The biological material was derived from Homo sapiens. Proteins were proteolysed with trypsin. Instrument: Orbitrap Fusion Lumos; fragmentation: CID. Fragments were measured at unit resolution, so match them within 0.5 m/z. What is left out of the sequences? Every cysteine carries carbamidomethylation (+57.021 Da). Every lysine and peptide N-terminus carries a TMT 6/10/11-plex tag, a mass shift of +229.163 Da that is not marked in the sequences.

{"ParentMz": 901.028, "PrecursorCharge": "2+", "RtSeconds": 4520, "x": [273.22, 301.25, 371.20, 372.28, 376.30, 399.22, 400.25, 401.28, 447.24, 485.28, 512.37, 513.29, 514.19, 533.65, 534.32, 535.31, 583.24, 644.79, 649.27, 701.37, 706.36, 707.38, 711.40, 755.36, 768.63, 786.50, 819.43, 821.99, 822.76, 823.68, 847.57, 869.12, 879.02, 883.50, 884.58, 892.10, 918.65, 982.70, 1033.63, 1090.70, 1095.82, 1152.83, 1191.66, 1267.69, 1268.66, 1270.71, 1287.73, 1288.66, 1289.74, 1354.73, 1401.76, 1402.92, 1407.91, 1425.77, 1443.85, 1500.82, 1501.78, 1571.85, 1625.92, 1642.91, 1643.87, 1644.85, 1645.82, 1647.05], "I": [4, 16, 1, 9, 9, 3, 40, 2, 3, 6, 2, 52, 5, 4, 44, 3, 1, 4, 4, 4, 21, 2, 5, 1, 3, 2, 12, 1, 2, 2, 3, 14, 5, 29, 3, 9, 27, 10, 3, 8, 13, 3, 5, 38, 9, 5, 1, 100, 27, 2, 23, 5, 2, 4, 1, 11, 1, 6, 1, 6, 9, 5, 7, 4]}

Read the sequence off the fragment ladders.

Neutral mass 1800.041 Da (precursor m/z 901.028, 2+).

y ladder, read from the C-terminal end, beginning with water plus a proton (19.018):
y1 376.30: +357.28 = K(+229.16)
y2 447.24: +70.94 = A
y3 534.32: +87.08 = S
y4 649.27: +114.95 = D
y5 706.36: +57.09 = G
y6 819.43: +113.07 = L/I
y7 918.65: +99.22 = V
y8 1033.63: +114.98 = D
y9 1090.70: +57.07 = G
y10 1191.66: +100.96 = T
y11 1288.66: +97.00 = P
y12 1401.76: +113.10 = L/I
y13 1500.82: +99.06 = V
Taking the last y ion from MH+ leaves 300.23 = A with the terminal +229.16

b series from the N-terminal end, starting value H+ (1.007):
b1 301.25: +300.24 = A with the terminal +229.16
b2 400.25: +99.00 = V
b3 513.29: +113.04 = L/I
b5 711.40: +198.11 = a mass that would fit P + T, or V + V
b6 768.63: +57.23 = G
b7 883.50: +114.87 = D
b8 982.70: +99.20 = V
b9 1095.82: +113.12 = L/I
b10 1152.83: +57.01 = G
b11 1267.69: +114.86 = D
b12 1354.73: +87.04 = S
b13 1425.77: +71.04 = A
Subtract the last b ion from the whole peptide (MH+, less water): 357.27 = K(+229.16)

The matched peptide is AVLPTGDVIGDSAK, calculated mass 1800.040 Da. The mass differences alone cannot distinguish L from I.

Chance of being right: 0.99
Identified fragments: 273.22 a1, 301.25 b1, 372.28 a2, 376.30 y1, 400.25 b2, 401.28 b2 iso1, 447.24 y2, 485.28 a3, 513.29 b3, 514.19 b3 iso1, 534.32 y3, 535.31 y3 iso1, 644.79 y11^2+, 649.27 y4, 701.37 y12^2+, 706.36 y5, 707.38 y5 iso1, 711.40 b5, 768.63 b6, 819.43 y6, 883.50 b7, 884.58 b7 iso1, 892.10 p-18^2+, 918.65 y7, 982.70 b8, 1033.63 y8, 1090.70 y9, 1095.82 b9, 1152.83 b10, 1191.66 y10, 1267.69 b11, 1268.66 b11 iso1, 1270.71 y11-18, 1288.66 y11, 1289.74 y11 iso1, 1354.73 b12, 1401.76 y12, 1402.92 y12 iso1, 1425.77 b13, 1500.82 y13, 1501.78 y13 iso1